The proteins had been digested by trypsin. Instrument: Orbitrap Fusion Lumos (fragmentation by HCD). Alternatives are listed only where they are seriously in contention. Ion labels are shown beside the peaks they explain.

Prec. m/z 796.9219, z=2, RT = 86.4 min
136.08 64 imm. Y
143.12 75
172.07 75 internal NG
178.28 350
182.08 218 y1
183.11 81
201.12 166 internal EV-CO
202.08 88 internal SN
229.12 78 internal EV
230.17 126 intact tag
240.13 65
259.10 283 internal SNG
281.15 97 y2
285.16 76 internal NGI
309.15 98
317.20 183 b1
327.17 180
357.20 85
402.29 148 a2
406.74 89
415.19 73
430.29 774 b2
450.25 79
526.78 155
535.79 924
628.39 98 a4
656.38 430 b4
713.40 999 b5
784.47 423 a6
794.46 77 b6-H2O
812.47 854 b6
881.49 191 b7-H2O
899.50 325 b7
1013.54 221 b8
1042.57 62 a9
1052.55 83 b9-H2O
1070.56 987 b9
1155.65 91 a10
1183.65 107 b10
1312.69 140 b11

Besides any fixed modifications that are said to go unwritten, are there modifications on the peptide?
Modified: yes (a TMT 6/10/11-plex tag on the N-terminus).

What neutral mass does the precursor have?
Taking the proton mass 1.00728 off the m/z and then multiplying by 2 gives 1591.829 Da.

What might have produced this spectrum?
[+229.1629]-SLPEGVSNGIEVY (secure)

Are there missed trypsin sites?
None present.